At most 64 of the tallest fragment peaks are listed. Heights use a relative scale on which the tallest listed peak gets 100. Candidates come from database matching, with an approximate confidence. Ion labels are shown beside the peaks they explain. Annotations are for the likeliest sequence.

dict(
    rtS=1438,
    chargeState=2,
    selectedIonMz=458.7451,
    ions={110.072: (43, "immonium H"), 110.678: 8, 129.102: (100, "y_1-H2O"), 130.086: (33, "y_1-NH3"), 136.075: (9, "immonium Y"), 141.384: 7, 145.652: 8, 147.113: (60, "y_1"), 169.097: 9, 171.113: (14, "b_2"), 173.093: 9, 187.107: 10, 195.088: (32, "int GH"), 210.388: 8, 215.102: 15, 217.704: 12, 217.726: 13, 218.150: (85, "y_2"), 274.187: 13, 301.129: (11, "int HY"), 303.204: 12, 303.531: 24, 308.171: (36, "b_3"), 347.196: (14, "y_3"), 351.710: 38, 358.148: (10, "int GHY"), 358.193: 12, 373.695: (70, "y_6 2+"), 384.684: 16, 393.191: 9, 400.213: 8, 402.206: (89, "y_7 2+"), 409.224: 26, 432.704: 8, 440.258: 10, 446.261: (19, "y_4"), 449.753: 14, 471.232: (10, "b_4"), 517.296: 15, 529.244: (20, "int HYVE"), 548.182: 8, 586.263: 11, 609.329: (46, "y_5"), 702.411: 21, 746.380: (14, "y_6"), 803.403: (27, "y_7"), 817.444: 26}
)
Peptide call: IGHYVEAK
Estimated confidence: highly likely, 90%
Molecular formula: C42H65N11O12
Calculated mass: 915.4814 Da
Intensity explained: 67%
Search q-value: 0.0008
Measured neutral mass: 915.476 Da

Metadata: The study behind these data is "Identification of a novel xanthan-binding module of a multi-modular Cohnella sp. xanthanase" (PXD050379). The sample was sourced from Cohnella sp. Sample conditions: strain: 56 VKM B-36720; genome: JAZDQE000000000; material: culture supernatant (secretome); extract: in-gel tryptic digest. Protease for the digest: trypsin. Acquisition details: instrument Q Exactive HF, fragmentation HCD.